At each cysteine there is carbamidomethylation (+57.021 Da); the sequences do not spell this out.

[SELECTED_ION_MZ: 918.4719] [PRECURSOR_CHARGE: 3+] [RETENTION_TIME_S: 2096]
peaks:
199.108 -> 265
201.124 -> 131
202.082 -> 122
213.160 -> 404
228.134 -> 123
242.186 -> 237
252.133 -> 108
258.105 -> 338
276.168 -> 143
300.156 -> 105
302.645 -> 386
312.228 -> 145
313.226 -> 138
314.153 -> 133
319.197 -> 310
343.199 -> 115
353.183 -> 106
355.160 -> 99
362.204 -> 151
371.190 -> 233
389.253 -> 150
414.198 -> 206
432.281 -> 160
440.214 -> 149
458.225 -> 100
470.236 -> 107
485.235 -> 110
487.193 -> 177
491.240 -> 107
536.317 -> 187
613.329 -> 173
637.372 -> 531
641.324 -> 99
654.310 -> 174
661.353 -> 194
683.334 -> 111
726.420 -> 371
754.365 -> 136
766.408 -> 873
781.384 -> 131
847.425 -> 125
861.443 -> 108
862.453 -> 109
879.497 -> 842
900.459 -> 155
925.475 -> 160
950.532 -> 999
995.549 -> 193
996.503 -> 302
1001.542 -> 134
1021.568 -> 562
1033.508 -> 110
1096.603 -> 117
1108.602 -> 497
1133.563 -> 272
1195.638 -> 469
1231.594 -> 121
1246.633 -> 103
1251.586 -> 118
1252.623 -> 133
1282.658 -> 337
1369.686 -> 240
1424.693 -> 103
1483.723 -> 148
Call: LKAPTSGAPTATSSNSSSSAAIETFLTR [almost certain]
Formula: C116H193N33O44 | Calculated monoisotopic mass: 2752.3879 Da | Precursor error: +2.2 ppm | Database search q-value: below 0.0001 | Source protein: RING-type E3 ubiquitin transferase (EmuJ_000728800, A0A068YBZ9) | Position in protein: 145-172 | Stretches of unproven order: L1-K2, P4-A8, P9-A11, T27-R28
Labelled peaks: 199.108 int(PT), 202.082 int(SN), 242.186 b2, 276.168 y2, 313.226 b3, 343.199 int(SAAI), 371.190 int(PTAT), 389.253 y3, 414.198 int(PTSGA), 458.225 int(PTATS), 536.317 y4, 637.372 y5, 726.420 b8, 766.408 y6, 862.453 y7-NH3, 879.497 y7, 950.532 y8, 995.549 b11, 1021.568 y9, 1096.603 b12, 1108.602 y10, 1195.638 y11, 1282.658 y12, 1369.686 y13, 1483.723 y14

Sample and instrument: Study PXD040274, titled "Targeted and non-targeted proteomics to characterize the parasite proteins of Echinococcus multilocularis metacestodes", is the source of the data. The biological material was derived from Echinococcus multilocularis. Experimental condition: material: metacestode vesicle tissue; method: nanoLC C18, Q Exactive, data-dependent label-free. The proteins underwent trypsin digestion. The technique used to fragment the peptides was HCD.